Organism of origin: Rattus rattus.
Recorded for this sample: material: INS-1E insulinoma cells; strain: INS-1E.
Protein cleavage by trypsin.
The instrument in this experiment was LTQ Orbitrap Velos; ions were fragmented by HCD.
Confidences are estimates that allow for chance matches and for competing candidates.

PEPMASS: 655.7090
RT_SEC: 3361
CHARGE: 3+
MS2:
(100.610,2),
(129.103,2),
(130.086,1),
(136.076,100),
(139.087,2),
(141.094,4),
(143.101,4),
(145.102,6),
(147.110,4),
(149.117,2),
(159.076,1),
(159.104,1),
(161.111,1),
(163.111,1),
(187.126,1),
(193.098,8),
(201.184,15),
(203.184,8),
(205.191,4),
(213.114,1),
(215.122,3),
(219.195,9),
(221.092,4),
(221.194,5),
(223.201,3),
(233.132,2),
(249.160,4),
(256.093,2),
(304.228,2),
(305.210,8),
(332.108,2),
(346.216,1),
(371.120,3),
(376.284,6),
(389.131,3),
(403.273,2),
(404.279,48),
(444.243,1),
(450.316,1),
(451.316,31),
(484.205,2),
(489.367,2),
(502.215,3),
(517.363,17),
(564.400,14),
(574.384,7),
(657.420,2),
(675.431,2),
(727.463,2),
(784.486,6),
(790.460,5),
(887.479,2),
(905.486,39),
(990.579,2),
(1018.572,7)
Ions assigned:
136.076,imm. Y
404.279,b1+
905.486,b6+
451.316,y1+
517.363,b2+
564.400,y2+
305.210,cleaved tag
193.098,int YG-CO
1018.572,b7+
574.384,b3+
376.284,a1+
784.486,y4+
790.460,b5+
221.092,int YG
389.131,int GTDD
727.463,y3+
489.367,a2+
887.479,b6-H2O+
990.579,a7+
675.431,b4+
657.420,b4-H2O+
332.108,int TDD
159.076,int GT
Suggested sequence: [+304.2054]-VLGTDDLYGYLK[+304.2054]
Reliability: 99%
Modified residues: an iTRAQ 8-plex tag on the N-terminus and an iTRAQ 8-plex tag on K12
Elemental formula: C77[13C]14H145N19[15N]2O26
Calculated monoisotopic mass: 1964.1080 Da
Intensity explained: 76%
Source protein: Casein kinase II subunit alpha (Csnk2a2, F7FH41)
Protein positions: 361-372
Measured neutral mass: 1964.105 Da